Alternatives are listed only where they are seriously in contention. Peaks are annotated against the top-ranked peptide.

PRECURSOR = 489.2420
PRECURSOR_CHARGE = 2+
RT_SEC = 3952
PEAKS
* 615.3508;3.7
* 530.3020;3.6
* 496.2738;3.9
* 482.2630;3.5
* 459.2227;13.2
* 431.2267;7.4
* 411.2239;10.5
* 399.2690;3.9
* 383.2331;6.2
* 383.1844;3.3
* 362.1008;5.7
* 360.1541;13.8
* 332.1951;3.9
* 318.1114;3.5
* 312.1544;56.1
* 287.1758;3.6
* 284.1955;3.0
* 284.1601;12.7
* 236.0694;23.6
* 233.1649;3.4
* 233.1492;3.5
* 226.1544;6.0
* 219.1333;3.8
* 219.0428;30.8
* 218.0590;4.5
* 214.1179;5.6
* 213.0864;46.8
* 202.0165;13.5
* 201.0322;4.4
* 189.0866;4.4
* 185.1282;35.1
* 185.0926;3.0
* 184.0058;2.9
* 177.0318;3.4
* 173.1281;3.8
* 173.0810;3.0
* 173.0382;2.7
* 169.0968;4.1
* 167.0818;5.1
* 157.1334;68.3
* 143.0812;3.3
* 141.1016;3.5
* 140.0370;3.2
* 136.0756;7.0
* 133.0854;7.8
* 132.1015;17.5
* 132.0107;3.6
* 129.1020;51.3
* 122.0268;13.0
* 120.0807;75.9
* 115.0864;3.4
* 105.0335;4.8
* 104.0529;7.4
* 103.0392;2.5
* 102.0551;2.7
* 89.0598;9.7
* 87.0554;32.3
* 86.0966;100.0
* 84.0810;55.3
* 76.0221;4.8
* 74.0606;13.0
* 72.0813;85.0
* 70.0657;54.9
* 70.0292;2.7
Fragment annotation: immonium P = 70.07, immonium V = 72.08, immonium L/I = 86.10, immonium N = 87.06, immonium F = 120.08, y1 = 122.03, a2 = 157.13, internal PD-CO = 185.09, b2 = 185.13, internal PD = 213.09, internal VN = 214.12, y2-H2O = 218.06, y2-NH3 = 219.04, y2 = 236.07, internal PDV = 312.15, y3-NH3 = 318.11, b3 = 332.20, internal FPD = 360.15, internal PDVV = 411.22, internal FPDV = 459.22
Match: ALFPDVVNC (80%)

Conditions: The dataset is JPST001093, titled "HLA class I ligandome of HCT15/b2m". Sample: Homo sapiens. The peptides were not produced by a protease digestion step. Instrument | Q Exactive.